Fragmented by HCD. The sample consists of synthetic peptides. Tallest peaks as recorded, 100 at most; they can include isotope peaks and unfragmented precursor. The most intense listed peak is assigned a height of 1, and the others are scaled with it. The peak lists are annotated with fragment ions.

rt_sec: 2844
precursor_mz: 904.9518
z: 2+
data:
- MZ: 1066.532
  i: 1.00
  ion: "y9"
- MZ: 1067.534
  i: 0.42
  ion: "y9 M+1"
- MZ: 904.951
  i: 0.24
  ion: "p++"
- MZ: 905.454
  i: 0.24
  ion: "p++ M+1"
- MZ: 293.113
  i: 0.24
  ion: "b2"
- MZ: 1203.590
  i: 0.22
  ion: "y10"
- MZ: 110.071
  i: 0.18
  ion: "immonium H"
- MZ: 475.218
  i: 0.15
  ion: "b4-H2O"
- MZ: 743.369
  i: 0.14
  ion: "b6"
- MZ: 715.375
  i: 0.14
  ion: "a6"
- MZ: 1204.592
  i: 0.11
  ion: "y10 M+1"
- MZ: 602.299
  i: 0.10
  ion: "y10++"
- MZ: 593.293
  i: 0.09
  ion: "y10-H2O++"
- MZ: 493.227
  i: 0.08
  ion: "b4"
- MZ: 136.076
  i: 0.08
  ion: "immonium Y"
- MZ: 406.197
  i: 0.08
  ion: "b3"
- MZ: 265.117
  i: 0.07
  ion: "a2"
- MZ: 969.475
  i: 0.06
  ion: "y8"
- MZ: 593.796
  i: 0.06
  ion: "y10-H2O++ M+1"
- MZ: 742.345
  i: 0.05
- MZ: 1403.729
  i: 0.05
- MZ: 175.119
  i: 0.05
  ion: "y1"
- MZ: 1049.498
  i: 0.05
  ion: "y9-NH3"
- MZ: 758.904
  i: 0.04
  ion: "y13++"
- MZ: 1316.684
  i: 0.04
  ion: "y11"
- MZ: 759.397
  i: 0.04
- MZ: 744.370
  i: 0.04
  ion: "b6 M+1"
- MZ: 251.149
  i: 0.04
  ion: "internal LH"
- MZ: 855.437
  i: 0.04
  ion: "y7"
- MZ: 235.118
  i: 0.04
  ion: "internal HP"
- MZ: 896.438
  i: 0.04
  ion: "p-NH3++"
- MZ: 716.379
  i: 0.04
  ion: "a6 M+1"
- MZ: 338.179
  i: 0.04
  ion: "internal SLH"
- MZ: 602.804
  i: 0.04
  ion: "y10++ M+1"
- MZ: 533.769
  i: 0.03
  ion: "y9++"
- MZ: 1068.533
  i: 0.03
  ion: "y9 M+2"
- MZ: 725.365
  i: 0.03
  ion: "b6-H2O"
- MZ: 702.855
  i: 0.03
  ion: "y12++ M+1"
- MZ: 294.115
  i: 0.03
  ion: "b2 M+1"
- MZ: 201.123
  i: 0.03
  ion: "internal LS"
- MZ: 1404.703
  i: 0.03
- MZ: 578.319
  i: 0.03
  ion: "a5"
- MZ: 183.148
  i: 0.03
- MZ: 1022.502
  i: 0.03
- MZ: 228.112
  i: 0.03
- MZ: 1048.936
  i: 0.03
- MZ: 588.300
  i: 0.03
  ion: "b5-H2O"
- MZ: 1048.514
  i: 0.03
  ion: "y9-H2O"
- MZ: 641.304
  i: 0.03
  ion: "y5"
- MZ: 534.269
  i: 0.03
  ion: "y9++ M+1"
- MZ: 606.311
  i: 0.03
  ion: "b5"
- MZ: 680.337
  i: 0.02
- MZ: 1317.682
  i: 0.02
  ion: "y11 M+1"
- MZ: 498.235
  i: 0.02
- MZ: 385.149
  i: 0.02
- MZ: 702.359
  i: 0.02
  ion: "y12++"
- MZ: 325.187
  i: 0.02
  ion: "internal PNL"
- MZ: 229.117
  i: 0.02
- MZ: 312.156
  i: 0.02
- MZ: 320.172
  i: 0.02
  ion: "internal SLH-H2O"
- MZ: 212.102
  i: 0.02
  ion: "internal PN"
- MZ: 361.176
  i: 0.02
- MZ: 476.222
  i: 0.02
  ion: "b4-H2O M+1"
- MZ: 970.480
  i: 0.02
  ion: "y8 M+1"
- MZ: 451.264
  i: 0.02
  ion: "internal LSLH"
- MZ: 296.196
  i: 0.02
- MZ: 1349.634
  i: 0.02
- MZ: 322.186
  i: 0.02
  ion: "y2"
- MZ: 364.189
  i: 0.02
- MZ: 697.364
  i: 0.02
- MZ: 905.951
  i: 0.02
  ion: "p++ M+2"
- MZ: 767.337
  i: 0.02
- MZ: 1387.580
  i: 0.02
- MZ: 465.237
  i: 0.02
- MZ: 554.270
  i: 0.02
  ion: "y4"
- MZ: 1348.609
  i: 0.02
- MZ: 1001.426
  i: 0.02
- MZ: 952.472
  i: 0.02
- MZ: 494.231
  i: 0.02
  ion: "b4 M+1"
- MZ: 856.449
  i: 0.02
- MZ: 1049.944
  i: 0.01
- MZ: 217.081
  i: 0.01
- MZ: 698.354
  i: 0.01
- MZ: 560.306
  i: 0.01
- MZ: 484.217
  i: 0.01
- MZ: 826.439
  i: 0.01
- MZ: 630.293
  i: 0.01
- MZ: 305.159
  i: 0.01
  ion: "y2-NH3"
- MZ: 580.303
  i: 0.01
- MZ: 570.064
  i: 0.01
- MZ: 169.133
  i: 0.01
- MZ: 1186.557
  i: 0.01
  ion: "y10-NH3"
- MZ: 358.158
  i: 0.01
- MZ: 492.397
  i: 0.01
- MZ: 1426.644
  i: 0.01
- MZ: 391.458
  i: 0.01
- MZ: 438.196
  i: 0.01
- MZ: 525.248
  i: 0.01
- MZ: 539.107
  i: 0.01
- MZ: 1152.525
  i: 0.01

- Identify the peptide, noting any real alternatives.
  YELSLHPNLTSMTFR
Certainty: very strong
Lower-ranked matches: -